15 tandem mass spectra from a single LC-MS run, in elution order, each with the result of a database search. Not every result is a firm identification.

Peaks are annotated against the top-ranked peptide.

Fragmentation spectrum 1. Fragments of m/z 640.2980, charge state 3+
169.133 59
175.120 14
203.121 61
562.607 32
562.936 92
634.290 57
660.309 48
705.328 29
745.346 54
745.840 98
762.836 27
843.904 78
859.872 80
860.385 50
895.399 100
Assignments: 175.120 y1+ +R; 705.328 y11++; 762.836 y12++ +D; 859.872 y14++ +GH; 895.399 y15++ +A; 634.290 prec-NH3+++
Best hit: KAGHDNYRPC[Carbamidomethyl]GDQLMR picked at isotope +1
Probability correct: 0.90
Competing matches: n/a

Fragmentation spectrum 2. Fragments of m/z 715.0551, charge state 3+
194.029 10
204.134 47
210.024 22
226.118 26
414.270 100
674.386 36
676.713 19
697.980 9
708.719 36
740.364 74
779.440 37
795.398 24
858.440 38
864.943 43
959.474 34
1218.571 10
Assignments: 204.134 y2+ +GK; 414.270 y4+ +PL; 779.440 y7+ +DIH; 674.386 y12++; 795.398 b7+; 864.943 b15++; 226.118 b2-H2O+; 708.719 prec-H2O+++
Best hit: DKETHLAPETLKDIHPLGK picked at isotope +1
Probability correct: 0.60
Competing matches: other (confidence 0.40)

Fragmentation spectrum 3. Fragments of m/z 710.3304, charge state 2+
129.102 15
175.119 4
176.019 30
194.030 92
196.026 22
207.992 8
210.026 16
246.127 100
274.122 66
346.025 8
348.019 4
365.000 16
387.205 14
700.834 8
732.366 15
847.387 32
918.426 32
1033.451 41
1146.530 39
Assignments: 175.119 y1+ +R; 732.366 y7+; 847.387 y8+ +N[Deamidated]; 918.426 y9+ +A; 1033.451 y10+ +D; 1146.530 y11+ +L; 274.122 b2+ +C[Carbamidomethyl]L; 387.205 b3+ +L; 246.127 a2+
Best hit: C[Carbamidomethyl]LLDAN[Deamidated]GNDLASR
Probability correct: 0.98
Competing matches: n/a

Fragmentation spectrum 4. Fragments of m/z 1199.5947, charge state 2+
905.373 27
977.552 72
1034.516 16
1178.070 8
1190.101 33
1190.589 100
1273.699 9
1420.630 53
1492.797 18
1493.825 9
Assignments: 977.552 y8+; 1492.797 y13+; 1034.516 y18++; 905.373 b8+; 1420.630 b13+; 1190.101 prec-H2O++; 1190.589 prec-NH3++
Best hit: SLESGRC[Carbamidomethyl]DVLTSDKSQLFAQR picked at isotope +1
Probability correct: 0.60
Competing matches: other (confidence 0.40)

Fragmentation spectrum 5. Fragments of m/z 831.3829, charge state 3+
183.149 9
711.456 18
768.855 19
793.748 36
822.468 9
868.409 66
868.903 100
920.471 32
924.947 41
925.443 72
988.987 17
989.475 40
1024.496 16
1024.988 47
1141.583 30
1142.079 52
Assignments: 768.855 y13++; 868.903 y15++ +AE; 925.443 y16++ +I; 989.475 y17++ +Q; 1024.988 y18++ +A
Best hit: EANEAQIAEGADDDRFPVYPQ[Deamidated]R
Probability correct: 0.45
Competing matches: other (confidence 0.55)

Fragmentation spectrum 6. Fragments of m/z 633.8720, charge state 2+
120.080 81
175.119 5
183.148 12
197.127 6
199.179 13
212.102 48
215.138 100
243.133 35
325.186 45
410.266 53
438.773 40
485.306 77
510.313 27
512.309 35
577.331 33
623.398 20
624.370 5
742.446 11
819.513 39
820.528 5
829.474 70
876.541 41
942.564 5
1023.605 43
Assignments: 175.119 y1+ +R; 510.313 y4+ +HVV; 623.398 y5+ +L; 819.513 y7+ +PV; 410.266 y7++; 876.541 y8+ +G; 438.773 y8++; 1023.605 y9+ +F; 512.309 y9++; 243.133 b2+ +EI; 215.138 a2+; 624.370 prec-H2O++; 197.127 int. PV; 120.080 immonium F
Best hit: EIFGPVLHVVR picked at isotope +1
Probability correct: 0.99
Competing matches: n/a

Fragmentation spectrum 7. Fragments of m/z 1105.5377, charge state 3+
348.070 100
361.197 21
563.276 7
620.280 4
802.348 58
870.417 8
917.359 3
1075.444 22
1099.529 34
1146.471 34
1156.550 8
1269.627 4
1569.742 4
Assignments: 620.280 y5+; 870.417 y7+ +HI; 1156.550 y10+ +NAT; 1269.627 y11+ +L; 1569.742 y14+ +NGE; 563.276 b4+; 1099.529 prec-NH3+++
Best hit: MRQFPQGQMLNTLQANGELNATHIDQMAR picked at isotope +1
Probability correct: 0.55
Competing matches: other (confidence 0.45)

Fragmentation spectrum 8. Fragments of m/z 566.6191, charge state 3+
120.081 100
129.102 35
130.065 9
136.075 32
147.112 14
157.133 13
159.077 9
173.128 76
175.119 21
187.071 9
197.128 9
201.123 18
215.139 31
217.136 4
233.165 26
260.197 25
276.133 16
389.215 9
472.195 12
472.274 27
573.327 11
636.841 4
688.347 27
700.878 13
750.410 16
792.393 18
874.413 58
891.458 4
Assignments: 147.112 y1+ +K; 260.197 y2+ +L; 472.274 y4+ +PD; 573.327 y5+ +T; 688.347 y6+ +D; 874.413 y8+ +GE; 792.393 y14++; 389.215 b3+ +IFQ; 129.102 y1-H2O+; 233.165 a2+; 159.077 int. GE-CO; 173.128 int. SI-CO; 187.071 int. GE; 201.123 int. SI; 276.133 int. FQ; 120.081 immonium F
Best hit: IFQFSSIGEDTPDLK picked at isotope +1
Probability correct: 0.99
Competing matches: n/a

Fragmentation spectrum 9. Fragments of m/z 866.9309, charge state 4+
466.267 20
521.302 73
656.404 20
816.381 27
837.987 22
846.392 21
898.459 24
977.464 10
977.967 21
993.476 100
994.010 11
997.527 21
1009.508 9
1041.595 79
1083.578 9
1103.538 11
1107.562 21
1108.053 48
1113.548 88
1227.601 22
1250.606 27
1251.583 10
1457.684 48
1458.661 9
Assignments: 816.381 y7+; 1113.548 y10+ +PTV; 1227.601 y11+ +N; 1457.684 y13+ +TE; 1009.508 y19++; 1107.562 y21++ +PV; 1103.538 b11+; 1250.606 b12+ +F; 1108.053 y21++ isotope
Best hit: SGIPEAKEYAGFPVGGSFLVTENPTVAMQHMAK picked at isotope +1
Probability correct: 0.60
Competing matches: other (confidence 0.40)

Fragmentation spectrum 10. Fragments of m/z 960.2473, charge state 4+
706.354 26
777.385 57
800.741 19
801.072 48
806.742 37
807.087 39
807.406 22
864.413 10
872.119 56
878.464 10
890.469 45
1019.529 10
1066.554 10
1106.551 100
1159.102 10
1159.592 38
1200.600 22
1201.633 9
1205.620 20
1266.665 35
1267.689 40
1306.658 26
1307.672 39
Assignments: 706.354 y6+; 777.385 y7+ +A; 890.469 y8+ +L; 1019.529 y9+ +E; 1106.551 y10+ +S; 1205.620 y11+ +V; 1306.658 y12+ +T; 1159.102 b21++; 806.742 b22+++ +T; 1200.600 b22-H2O++; 1307.672 b24-H2O++
Best hit: RNQHGFQNPTGPVIRDVTIGETITVSELANQMSVK picked at isotope +1
Probability correct: 0.55
Competing matches: RN[Deamidated]QHGFQNPTGPVIRDVTIGETITVSELANQMSVK (confidence 0.15); RNQHGFQN[Deamidated]PTGPVIRDVTIGETITVSELANQMSVK (confidence 0.10); other (confidence 0.20)

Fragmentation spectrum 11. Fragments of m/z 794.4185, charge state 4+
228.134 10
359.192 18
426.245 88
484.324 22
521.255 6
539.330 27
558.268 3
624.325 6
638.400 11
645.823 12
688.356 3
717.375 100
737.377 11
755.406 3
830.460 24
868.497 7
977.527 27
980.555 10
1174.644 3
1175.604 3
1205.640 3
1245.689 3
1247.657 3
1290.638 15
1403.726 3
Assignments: 426.245 y4+; 539.330 y5+ +L; 638.400 y6+ +V; 980.555 y9+ +NDL; 558.268 b5+; 1175.604 b11+; 228.134 int. LGG
Best hit: LC[Carbamidomethyl]ANVPAQHAIQTALGGYQSINDLVLPPGR picked at isotope +1
Probability correct: 0.60
Competing matches: other (confidence 0.40)

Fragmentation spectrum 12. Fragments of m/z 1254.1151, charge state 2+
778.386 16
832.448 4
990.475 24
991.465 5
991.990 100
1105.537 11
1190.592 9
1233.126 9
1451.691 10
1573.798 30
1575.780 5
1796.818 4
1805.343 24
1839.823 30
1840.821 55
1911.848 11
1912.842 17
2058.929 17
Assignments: none made
Best hit: unassigned

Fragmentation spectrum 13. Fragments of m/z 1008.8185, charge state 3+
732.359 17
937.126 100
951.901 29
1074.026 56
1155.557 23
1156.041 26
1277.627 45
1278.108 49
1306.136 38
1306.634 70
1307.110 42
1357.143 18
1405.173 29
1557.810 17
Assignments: 1074.026 y19++; 1155.557 y20++ +Y; 1277.627 y22++ +PF; 1306.136 y23++ +G; 1405.173 y25++ +PT; 937.126 y25+++; 1306.634 y23++ isotope
Best hit: DVPTGPFYGYNRPGVDASEGIIGNWWR picked at isotope +1
Probability correct: 0.60
Competing matches: other (confidence 0.40)

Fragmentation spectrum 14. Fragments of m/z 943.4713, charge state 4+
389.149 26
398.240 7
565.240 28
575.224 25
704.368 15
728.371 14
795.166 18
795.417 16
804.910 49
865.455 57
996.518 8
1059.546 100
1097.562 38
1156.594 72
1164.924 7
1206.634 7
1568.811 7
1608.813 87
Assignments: 996.518 y9+; 1097.562 y10+ +T; 1608.813 y14+; 804.910 y14++; 1156.594 y20++; 1059.546 y28+++; 389.149 b4-H2O+; 575.224 b5-H2O+; 704.368 int. PHQDLL
Best hit: MSSTWPGPNTWLVPHQDLLPEWVTGQHDTVALR picked at isotope +2
Probability correct: 0.55
Competing matches: other (confidence 0.45)

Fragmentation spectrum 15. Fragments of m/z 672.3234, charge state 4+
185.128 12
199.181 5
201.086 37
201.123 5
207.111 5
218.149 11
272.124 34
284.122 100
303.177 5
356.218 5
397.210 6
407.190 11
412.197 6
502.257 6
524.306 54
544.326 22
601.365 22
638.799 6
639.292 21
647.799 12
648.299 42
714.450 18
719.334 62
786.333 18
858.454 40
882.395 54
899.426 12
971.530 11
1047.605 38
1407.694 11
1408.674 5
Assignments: 218.149 y2+ +AK; 648.299 y5+ +EWD; 719.334 y6+ +A; 882.395 y7+ +Y; 647.799 b11++; 1407.694 b12+ +I; 201.123 y2-NH3+; 638.799 b11-H2O++; 639.292 b11-NH3++; 284.122 int. PAD; 397.210 int. IPAD
Best hit: QALNWNHGPFEIPADIYAEWDAK picked at isotope +1
Probability correct: 0.90
Competing matches: n/a

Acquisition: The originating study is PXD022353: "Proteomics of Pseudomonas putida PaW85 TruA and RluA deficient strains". Sample origin: Pseudomonas putida KT2440. Sample details: strain: PaW85 (KT2440 isogenic); material: whole cells; genotype: truA deletion; medium: M9 glucose + casamino acids; time: mid-log phase. Digestion was done with trypsin. The instrument was LTQ Orbitrap XL.